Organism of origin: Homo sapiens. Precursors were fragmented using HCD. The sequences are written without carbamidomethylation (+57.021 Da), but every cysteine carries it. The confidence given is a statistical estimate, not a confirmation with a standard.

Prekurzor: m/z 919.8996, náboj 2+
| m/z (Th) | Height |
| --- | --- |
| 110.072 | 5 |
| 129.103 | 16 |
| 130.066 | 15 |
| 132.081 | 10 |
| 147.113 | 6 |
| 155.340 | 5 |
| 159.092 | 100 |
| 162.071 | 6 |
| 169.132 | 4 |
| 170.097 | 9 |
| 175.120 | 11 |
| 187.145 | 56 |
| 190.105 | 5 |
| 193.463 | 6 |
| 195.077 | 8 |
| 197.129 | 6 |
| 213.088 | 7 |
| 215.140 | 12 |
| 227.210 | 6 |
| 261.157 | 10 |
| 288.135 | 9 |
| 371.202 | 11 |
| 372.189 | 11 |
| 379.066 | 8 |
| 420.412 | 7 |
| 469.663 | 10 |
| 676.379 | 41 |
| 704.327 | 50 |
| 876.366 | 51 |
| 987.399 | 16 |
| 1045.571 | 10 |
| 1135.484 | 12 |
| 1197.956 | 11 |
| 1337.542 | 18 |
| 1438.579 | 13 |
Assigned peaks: y1 = 147.113 | y2 = 261.157 | y8 = 876.366 | y12 = 1337.542 | y13 = 1438.579 | b2 = 215.140 | b6 = 704.327 | b10 = 1135.484 | y1-H2O = 129.103 | y3-H2O = 371.202 | y3-NH3 = 372.189 | y9-NH3 = 987.399 | b2-H2O = 197.129 | a2 = 187.145 | WT internal = 288.135 | imm W = 159.092
Likeliest peptide: TLWTSDMQGDGEEQNK
Match probability: 0.99
Competing matches: -
Theoretical neutral mass: 1837.7789 Da
From protein: 14-3-3 protein epsilon (YWHAE, P62258)
Protein's organism: Homo sapiens
Neutral mass: 1837.785 Da
Residues whose order the peaks leave open: T1-L2, S5-D6, M7-Q8, G9-D10, G11-Q14